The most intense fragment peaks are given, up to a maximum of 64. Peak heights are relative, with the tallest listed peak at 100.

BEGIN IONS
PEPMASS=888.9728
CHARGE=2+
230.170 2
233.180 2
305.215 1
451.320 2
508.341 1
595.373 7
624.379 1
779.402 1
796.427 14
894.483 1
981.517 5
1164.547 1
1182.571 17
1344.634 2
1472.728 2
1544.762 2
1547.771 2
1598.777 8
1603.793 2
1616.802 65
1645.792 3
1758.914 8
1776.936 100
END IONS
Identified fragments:
y1: 451.320
y2: 508.341
y3: 595.373
y6: 894.483
y7: 981.517
b2: 624.379
b4: 796.427
b8: 1182.571
b4-NH3: 779.402
parent: 1776.936
whole tag: 305.215
Rank 1: [TMTpro]-YRGDSPSDSGK[TMTpro]
Certainty: very strong, 99%
Modified residues: a TMTpro tag on the N-terminus and a TMTpro tag on K11; Elemental formula: C63[13C]14H123N17[15N]4O26; Mass error: +0.6 ppm; Protein: Succinate dehydrogenase assembly factor 2, mitochondrial (SDHAF2, A0A9F2R981); Species: Python bivittatus; Neutral mass: 1775.931 Da; Cleavage: one end was not made by the enzyme

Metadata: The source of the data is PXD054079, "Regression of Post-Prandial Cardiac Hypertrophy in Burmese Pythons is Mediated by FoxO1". The sample was taken from Python bivittatus. Sample conditions: material: heart ventricle tissue; mixed: pooled feeding timepoints (TMT multiplex). Proteins were digested with trypsin. Measurements were performed with Q Exactive HF-X as the instrument. Peaks come from MaxQuant's processed lists, in which most multiply charged fragments are given as 1+.